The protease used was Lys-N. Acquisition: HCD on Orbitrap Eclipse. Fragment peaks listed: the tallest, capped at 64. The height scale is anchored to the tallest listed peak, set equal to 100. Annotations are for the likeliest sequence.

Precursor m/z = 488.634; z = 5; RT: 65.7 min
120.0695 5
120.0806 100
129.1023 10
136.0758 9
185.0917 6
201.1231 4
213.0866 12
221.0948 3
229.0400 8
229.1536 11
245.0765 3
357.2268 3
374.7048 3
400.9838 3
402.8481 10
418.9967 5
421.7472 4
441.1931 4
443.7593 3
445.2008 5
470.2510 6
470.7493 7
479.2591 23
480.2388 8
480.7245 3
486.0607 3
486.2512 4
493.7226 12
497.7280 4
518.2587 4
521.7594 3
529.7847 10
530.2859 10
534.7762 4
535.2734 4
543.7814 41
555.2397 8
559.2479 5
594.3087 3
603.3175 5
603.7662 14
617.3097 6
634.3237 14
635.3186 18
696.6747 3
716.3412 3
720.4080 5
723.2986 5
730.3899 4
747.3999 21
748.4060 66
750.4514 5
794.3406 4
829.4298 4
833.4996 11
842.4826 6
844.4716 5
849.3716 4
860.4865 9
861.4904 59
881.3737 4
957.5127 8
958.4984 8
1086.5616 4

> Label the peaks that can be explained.
221.0948 -> y2 +MA | 723.2986 -> y6 | 794.3406 -> y7 +A | 881.3737 -> y8 +S | 441.1931 -> y8 2+ | 497.7280 -> y9 2+ +L | 555.2397 -> y10 2+ +D | 603.7662 -> y11 2+ +P | 402.8481 -> y11 3+ | 357.2268 -> b6 2+ | 842.4826 -> b7 +E | 421.7472 -> b7 2+ | 957.5127 -> b8 +D | 479.2591 -> b8 2+ | 1086.5616 -> b9 +E | 543.7814 -> b9 2+ | 617.3097 -> b10 2+ +F | 470.2510 -> b8-H2O 2+ | 470.7493 -> b8-NH3 2+ | 534.7762 -> b9-H2O 2+ | 535.2734 -> b9-NH3 2+ | 185.0917 -> int(PD-CO) | 201.1231 -> int(LS) | 213.0866 -> int(PD) | 245.0765 -> int(ED) | 120.0806 -> Imm-F

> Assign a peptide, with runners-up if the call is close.
KLRFPAEDEFPDLSAHNNHMA, high, 99%

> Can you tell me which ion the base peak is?
m/z 120.0806 is Imm-F: the immonium ion of phenylalanine.